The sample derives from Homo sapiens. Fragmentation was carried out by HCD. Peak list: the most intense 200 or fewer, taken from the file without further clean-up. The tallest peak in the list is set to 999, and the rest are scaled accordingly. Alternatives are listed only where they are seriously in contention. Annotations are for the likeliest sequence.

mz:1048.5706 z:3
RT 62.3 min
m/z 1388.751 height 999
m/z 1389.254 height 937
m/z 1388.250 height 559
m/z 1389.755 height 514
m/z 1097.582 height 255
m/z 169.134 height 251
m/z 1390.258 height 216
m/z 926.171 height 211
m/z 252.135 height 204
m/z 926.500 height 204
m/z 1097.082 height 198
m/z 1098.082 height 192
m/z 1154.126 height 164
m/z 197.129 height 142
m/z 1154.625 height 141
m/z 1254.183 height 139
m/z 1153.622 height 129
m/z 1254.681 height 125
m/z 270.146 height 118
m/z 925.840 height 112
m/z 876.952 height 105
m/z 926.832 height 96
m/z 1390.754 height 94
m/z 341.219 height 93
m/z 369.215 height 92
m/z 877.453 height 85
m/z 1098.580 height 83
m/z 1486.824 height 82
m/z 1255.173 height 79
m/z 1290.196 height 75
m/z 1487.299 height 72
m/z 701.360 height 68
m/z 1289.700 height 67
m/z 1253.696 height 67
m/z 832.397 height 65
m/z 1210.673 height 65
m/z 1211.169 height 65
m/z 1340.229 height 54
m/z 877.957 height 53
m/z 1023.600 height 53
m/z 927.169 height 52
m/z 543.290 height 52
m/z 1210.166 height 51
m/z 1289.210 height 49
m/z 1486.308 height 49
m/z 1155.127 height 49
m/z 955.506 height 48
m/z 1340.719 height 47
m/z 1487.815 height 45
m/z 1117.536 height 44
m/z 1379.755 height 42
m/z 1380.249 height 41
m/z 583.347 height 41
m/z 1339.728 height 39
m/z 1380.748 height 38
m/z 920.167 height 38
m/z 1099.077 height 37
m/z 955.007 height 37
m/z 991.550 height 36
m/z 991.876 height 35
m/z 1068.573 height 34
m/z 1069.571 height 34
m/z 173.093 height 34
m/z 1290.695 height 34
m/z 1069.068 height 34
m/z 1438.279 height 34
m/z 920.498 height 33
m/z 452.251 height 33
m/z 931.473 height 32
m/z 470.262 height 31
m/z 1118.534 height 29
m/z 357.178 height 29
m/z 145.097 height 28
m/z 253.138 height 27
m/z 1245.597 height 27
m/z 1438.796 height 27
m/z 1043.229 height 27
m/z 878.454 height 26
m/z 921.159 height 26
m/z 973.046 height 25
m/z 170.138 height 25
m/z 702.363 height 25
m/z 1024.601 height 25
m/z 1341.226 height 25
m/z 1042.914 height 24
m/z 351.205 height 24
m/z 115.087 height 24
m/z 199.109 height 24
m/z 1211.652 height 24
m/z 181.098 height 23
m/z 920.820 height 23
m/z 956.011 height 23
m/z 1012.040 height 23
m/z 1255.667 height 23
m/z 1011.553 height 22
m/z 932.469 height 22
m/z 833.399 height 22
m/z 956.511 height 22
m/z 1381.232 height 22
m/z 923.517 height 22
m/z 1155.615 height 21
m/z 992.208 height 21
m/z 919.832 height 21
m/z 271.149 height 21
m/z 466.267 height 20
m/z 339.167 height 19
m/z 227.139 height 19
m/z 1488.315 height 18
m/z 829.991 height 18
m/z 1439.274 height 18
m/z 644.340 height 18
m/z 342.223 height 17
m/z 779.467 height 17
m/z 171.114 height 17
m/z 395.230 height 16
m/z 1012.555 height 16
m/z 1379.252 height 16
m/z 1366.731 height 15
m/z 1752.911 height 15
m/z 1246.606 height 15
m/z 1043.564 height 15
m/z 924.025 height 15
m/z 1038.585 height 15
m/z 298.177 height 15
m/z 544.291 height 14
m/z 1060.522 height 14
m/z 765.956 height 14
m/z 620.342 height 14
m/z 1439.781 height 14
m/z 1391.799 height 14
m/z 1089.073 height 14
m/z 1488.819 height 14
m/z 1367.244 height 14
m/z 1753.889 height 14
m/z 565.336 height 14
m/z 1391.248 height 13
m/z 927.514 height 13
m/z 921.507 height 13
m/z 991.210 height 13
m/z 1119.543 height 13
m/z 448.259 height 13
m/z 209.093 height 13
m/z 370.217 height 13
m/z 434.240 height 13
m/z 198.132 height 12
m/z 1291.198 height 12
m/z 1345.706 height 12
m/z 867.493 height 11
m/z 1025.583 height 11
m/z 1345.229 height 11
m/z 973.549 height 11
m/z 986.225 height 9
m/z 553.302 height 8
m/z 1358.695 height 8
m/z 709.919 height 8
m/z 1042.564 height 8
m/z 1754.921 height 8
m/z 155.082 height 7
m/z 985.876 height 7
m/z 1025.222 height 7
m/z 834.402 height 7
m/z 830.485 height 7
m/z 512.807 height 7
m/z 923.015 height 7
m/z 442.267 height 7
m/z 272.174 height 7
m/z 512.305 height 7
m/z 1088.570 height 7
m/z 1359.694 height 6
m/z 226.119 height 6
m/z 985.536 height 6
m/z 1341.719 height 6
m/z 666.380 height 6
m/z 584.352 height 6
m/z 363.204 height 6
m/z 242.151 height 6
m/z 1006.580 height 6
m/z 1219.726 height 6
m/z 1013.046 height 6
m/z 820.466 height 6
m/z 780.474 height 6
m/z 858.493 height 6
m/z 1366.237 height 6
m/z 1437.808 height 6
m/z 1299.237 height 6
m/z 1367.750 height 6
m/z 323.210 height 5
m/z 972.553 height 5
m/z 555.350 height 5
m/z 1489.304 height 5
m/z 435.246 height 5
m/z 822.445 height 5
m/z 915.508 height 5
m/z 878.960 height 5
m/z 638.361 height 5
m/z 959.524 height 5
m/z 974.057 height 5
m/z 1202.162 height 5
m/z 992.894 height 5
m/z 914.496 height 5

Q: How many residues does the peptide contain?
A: Number of residues: 31.

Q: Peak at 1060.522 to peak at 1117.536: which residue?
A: The match is glycine (G): gap 57.014, residue mass 57.021.

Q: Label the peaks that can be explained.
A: 272.174 -> y2+ +PR, 543.290 -> y5+ +PSS, 644.340 -> y6+ +T, 701.360 -> y7+ +G, 832.397 -> y8+ +M, 931.473 -> y9+ +V, 1060.522 -> y10+ +E, 1117.536 -> y11+ +G, 1245.597 -> y12+ +Q, 1358.695 -> y13+ +L, 1752.911 -> y17+, 876.952 -> y17++, 955.007 -> y18++ +R, 1011.553 -> y19++ +L, 1068.573 -> y20++ +N, 1097.082 -> y21++ +G, 1153.622 -> y22++ +L, 1210.166 -> y23++ +L, 1253.696 -> y24++ +S, 1289.210 -> y25++ +A, 1339.728 -> y26++ +T, 1388.250 -> y27++ +P, 1486.308 -> y29++ +PV, 991.210 -> y29+++, 173.093 -> b2+ +AT, 270.146 -> b3+ +P, 369.215 -> b4+ +V, 466.267 -> b5+ +P, 638.361 -> b7+ +TA, 1391.799 -> b14+, 1088.570 -> y21-NH3++, 1379.252 -> y27-H2O++, 1379.755 -> y27-NH3++, 155.082 -> b2-H2O+, 252.135 -> b3-H2O+, 351.205 -> b4-H2O+, 448.259 -> b5-H2O+, 620.342 -> b7-H2O+, 820.466 -> b9-H2O+, 145.097 -> a2+, 242.151 -> a3+, 341.219 -> a4+, 1042.564 -> prec-H2O+++, 169.134 -> int PV-CO, 171.114 -> int LG, 181.098 -> int TP-H2O, 197.129 -> int PV, 199.109 -> int TP, 298.177 -> int TPV, 357.178 -> int PTAS, 395.230 -> int TPVP, 442.267 -> int SLLQ, 470.262 -> int PTASL, 553.302 -> int PVPTAS, 583.347 -> int PTASLL, 170.138 -> int PV-CO M+1, 198.132 -> int PV M+1, 253.138 -> b3-H2O+ M+1, 271.149 -> b3+ M+1, 342.223 -> a4+ M+1, 370.217 -> b4+ M+1, 544.291 -> y5+ M+1, 584.352 -> int PTASLL M+1, 702.363 -> y7+ M+1, 833.399 -> y8+ M+1, 834.402 -> y8+ M+2, 877.453 -> y17++ M+1, 877.957 -> y17++ M+2, 878.454 -> y17++ M+3, 932.469 -> y9+ M+1, 955.506 -> y18++ M+1, 956.011 -> y18++ M+2, 956.511 -> y18++ M+3, 991.550 -> y29+++ M+1, 991.876 -> y29+++ M+2, 992.208 -> y29+++ M+3, 1069.068 -> y20++ M+1, 1069.571 -> y20++ M+2, 1089.073 -> y21-NH3++ M+1, 1097.582 -> y21++ M+1, 1098.082 -> y21++ M+2, 1098.580 -> y21++ M+3, 1118.534 -> y11+ M+1, 1119.543 -> y11+ M+2, 1154.126 -> y22++ M+1, 1154.625 -> y22++ M+2, 1155.127 -> y22++ M+3, 1210.673 -> y23++ M+1, 1211.169 -> y23++ M+2, 1246.606 -> y12+ M+1, 1340.229 -> y26++ M+1, 1359.694 -> y13+ M+1, 1380.249 -> y27-NH3++ M+1, 1380.748 -> y27-NH3++ M+2, 1388.751 -> y27++ M+1, 1389.254 -> y27++ M+2, 1389.755 -> y27++ M+3

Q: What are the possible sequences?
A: {"ATPVPTASLLGNLRPPSLLQGEVMGTPSSPR": 0.99}